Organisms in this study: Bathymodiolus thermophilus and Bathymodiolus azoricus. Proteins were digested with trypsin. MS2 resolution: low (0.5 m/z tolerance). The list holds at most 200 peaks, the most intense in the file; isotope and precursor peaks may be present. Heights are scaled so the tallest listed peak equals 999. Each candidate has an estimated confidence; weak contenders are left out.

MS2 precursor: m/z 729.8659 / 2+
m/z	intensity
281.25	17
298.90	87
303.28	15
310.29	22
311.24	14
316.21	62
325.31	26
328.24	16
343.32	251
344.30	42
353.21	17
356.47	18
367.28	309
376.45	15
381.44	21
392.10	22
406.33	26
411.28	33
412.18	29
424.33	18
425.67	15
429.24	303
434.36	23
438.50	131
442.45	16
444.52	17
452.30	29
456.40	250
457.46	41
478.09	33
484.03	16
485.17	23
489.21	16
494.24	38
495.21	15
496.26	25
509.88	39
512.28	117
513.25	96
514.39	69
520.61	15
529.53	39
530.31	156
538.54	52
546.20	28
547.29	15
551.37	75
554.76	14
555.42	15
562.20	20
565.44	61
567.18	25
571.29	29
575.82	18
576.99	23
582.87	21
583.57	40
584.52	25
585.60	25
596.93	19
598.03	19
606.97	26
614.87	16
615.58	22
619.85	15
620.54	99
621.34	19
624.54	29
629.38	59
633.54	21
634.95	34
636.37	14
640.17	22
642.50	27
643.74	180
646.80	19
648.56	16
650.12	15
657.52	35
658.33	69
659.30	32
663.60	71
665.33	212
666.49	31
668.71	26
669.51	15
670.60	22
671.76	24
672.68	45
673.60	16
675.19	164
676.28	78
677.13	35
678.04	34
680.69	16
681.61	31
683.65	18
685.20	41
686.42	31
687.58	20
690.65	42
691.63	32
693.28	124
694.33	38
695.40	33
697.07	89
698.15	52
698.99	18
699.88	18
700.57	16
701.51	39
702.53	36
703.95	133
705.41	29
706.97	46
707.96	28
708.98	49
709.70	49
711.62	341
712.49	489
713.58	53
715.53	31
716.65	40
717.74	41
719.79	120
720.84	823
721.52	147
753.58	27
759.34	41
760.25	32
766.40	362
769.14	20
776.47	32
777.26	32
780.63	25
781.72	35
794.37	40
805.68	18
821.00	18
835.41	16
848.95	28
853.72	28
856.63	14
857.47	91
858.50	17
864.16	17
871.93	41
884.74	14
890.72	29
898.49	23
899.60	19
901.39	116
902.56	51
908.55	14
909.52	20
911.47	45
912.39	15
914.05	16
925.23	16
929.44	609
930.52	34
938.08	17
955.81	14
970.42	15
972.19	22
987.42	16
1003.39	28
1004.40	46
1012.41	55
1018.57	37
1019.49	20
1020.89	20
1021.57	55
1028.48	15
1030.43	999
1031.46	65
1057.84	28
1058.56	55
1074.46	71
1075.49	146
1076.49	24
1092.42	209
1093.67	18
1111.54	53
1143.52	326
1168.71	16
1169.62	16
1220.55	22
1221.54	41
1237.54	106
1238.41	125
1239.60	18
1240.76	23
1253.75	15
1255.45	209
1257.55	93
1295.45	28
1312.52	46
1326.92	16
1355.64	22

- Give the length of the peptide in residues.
  Its length is 13 residues.

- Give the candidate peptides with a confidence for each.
  1. NSNLTYTNLAYGK [high, 99%]

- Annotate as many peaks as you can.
  1030.43 [y9]; 720.84 [prec-H2O++]; 929.44 [y8]; 766.40 [y7]; 1143.52 [y10]; 367.28 [y3]; 429.24 [b4]; 456.40 [y8-H2O++]; 665.33 [y6]; 1255.45 [b11]; 1092.42 [b10]; 675.19 [b6-H2O]; 530.31 [b5]; 1075.49 [b10-NH3]; 438.50 [y4]; 1238.41 [b11-NH3]; 693.28 [b6]; 512.28 [b5-H2O]; 1237.54 [b11-H2O]; 620.54 [y11-H2O++]; 1257.55 [y11]; 298.90 [b3-NH3]; 551.37 [y5]; 1074.46 [b10-H2O]; 1031.46 [y9 13C]; 316.21 [b3]; 1021.57 [b9]; 1312.52 [b12]; 1004.40 [b9-NH3]; 911.47 [y8-H2O]; 794.37 [b7]; 694.33 [b6 13C]; 930.52 [y8 13C]; 777.26 [b7-NH3]; 666.49 [y6 13C]; 1076.49 [b10-NH3 13C]

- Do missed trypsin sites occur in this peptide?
  No.

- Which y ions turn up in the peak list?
  y3, y4, y5, y6, y7, y8, y9, y10 and y11.

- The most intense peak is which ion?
  The peak at m/z 1030.43 is y9: the last 9 residues (TYTNLAYGK), charge 1+.

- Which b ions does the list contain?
  b3, b4, b5, b6, b7, b9, b10, b11 and b12.